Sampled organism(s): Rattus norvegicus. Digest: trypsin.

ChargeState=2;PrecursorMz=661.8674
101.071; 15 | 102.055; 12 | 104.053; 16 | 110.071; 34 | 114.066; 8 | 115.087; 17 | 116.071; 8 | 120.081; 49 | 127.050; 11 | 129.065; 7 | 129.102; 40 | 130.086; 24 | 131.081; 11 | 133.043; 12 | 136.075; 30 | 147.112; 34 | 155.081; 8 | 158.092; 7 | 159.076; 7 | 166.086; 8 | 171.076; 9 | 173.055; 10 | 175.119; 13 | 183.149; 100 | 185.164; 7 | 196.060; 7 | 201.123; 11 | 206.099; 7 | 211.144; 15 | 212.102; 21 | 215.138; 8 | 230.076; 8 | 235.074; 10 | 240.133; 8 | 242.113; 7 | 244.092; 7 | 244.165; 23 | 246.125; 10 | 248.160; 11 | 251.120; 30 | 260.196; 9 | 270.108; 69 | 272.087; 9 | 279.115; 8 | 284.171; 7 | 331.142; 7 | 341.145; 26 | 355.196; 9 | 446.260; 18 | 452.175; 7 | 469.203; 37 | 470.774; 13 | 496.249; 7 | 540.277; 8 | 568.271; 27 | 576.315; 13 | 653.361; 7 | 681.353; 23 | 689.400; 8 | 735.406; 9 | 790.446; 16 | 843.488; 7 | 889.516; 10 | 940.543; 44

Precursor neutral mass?
By the relation M = (m/z − 1.00728) × 2, M is 1321.720 Da.

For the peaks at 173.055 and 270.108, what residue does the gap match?
Subtraction gives 97.053, which matches the residue mass of proline (P) (97.053).

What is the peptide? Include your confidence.
GDPIPNEQVLIK
Conf.: secure
Alternative assignments: none found

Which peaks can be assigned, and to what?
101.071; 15 Imm-Q | 102.055; 12 Imm-E | 104.053; 16 ? | 110.071; 34 ? | 114.066; 8 ? | 115.087; 17 ? | 116.071; 8 ? | 120.081; 49 ? | 127.050; 11 ? | 129.065; 7 ? | 129.102; 40 y1-H2O | 130.086; 24 y1-NH3 | 131.081; 11 ? | 133.043; 12 ? | 136.075; 30 ? | 147.112; 34 y1 | 155.081; 8 ? | 158.092; 7 ? | 159.076; 7 ? | 166.086; 8 ? | 171.076; 9 ? | 173.055; 10 b2 | 175.119; 13 ? | 183.149; 100 ? | 185.164; 7 ? | 196.060; 7 ? | 201.123; 11 ? | 206.099; 7 ? | 211.144; 15 ? | 212.102; 21 ? | 215.138; 8 ? | 230.076; 8 ? | 235.074; 10 ? | 240.133; 8 ? | 242.113; 7 a3 | 244.092; 7 ? | 244.165; 23 ? | 246.125; 10 ? | 248.160; 11 ? | 251.120; 30 ? | 260.196; 9 y2 | 270.108; 69 b3 | 272.087; 9 ? | 279.115; 8 ? | 284.171; 7 ? | 331.142; 7 ? | 341.145; 26 PNE internal | 355.196; 9 ? | 446.260; 18 ? | 452.175; 7 ? | 469.203; 37 PNEQ internal | 470.774; 13 y8++ | 496.249; 7 ? | 540.277; 8 ? | 568.271; 27 PNEQV internal | 576.315; 13 ? | 653.361; 7 ? | 681.353; 23 PNEQVL internal | 689.400; 8 ? | 735.406; 9 ? | 790.446; 16 ? | 843.488; 7 y7 | 889.516; 10 ? | 940.543; 44 y8

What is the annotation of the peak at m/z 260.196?
m/z 260.196 is assigned as y2, that is, the last 2 residues (IK), charge 1+.